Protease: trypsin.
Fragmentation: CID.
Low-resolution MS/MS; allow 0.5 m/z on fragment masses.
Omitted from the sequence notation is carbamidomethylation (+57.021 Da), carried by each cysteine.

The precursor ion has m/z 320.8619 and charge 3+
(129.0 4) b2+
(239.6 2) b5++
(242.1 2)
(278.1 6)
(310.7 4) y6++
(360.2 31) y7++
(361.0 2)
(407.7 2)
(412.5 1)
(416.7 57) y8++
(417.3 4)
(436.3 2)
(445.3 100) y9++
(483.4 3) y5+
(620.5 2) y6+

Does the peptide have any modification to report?
Yes, the following: a heavy SILAC label on K10.

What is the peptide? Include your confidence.
AGIVHASIGK(+8.01) (confidence 0.99)

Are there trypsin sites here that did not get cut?
Missed cleavages: none.

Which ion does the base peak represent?
The peak at m/z 445.3 is the ion y9++, which here means the last 9 residues (GIVHASIGK), charge 2+.

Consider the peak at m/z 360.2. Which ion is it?
The signal at m/z 360.2 is annotated y7++: the last 7 residues (VHASIGK), charge 2+.

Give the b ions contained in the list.
b2 and b5.